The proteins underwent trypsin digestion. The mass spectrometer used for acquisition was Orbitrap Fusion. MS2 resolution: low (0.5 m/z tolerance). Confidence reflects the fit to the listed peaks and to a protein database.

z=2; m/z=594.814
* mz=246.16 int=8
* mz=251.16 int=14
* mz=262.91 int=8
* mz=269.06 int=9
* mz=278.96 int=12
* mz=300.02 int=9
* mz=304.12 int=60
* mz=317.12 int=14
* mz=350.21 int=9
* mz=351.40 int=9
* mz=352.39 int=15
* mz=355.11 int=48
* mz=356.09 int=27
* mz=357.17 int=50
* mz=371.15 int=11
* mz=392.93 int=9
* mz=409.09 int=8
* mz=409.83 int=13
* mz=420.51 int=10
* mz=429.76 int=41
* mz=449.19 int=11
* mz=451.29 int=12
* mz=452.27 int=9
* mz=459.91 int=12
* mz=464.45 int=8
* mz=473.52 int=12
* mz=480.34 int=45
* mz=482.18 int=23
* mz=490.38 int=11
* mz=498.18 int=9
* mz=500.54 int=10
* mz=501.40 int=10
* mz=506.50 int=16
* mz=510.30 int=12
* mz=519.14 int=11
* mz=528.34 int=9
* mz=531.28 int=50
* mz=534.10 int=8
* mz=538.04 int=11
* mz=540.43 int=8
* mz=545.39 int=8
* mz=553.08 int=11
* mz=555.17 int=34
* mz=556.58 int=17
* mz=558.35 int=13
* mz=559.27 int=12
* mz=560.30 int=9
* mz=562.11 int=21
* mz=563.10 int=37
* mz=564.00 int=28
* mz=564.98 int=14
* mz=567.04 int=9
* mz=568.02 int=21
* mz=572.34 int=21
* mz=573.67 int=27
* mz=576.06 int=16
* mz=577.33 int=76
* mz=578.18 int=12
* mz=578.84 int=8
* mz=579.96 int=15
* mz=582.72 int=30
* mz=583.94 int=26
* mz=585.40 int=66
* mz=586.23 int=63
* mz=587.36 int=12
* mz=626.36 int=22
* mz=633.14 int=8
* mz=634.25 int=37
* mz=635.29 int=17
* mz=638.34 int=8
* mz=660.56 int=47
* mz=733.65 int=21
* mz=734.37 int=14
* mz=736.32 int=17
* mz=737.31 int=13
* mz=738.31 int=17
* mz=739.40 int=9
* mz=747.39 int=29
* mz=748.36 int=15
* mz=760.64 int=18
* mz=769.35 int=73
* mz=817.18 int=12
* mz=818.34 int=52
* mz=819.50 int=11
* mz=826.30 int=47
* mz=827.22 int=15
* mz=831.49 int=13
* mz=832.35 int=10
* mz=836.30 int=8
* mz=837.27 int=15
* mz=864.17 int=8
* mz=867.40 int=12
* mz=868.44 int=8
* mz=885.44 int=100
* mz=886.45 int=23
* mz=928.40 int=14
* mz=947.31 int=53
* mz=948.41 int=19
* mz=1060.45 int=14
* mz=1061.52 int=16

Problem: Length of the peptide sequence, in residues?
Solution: Length: 11 residues.

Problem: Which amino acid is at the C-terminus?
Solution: That is arginine (R).

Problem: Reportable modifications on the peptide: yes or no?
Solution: No, none to report.

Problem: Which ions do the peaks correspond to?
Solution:
304.12 → y2 +ER
563.10 → y5 +GSD
634.25 → y6 +A
747.39 → y7 +L
818.34 → y8 +A
409.83 → y8^2
947.31 → y9 +E
1060.45 → y10 +I
371.15 → b3 +KIE
555.17 → b5 +AL
626.36 → b6 +A
885.44 → b9 +GSD
545.39 → y5-H2O
867.40 → b9-H2O
635.29 → y6 iso1
748.36 → y7 iso1
819.50 → y8 iso1
886.45 → b9 iso1
948.41 → y9 iso1

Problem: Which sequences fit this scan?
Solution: KIEALAGSDER - 0.99

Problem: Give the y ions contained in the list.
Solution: y2, y5, y6, y7, y8, y9 and y10.